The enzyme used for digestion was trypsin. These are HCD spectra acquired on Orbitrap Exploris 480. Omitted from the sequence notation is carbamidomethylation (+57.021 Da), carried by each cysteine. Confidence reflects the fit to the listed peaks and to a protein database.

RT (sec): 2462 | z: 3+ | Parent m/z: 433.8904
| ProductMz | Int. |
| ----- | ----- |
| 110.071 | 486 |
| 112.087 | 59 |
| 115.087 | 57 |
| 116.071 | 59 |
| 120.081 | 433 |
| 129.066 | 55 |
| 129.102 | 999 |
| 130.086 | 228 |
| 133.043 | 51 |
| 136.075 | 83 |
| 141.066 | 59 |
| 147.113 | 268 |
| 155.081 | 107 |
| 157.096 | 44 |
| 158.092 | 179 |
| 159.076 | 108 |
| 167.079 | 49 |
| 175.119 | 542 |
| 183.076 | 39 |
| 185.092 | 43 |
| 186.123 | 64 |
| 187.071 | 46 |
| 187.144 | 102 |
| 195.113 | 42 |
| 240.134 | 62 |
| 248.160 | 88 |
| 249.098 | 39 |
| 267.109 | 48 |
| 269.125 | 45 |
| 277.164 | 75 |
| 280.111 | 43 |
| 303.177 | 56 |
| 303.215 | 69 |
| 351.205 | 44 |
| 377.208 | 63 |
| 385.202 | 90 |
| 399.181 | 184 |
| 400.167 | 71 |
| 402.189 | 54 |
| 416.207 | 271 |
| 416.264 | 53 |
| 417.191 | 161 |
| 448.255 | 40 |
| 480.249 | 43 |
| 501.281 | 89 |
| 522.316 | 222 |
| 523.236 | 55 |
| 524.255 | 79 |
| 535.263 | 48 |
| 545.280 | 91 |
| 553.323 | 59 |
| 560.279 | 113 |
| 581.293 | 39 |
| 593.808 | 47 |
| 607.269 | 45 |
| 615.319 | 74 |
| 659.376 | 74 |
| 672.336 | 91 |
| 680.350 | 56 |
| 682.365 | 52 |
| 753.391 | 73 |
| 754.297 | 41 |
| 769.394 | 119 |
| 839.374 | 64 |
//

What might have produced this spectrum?
FKGKEETEGFK
Estimated confidence: high
Also possible: n/a

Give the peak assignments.
120.08: imm(F), 129.10: y1-H2O+, 130.09: y1-NH3+, 147.11: y1+, 158.09: b3-H2O++, 351.21: y3+, 480.25: y4+, 581.29: y5+, 839.37: y7+

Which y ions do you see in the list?
y1, y3, y4, y5 and y7.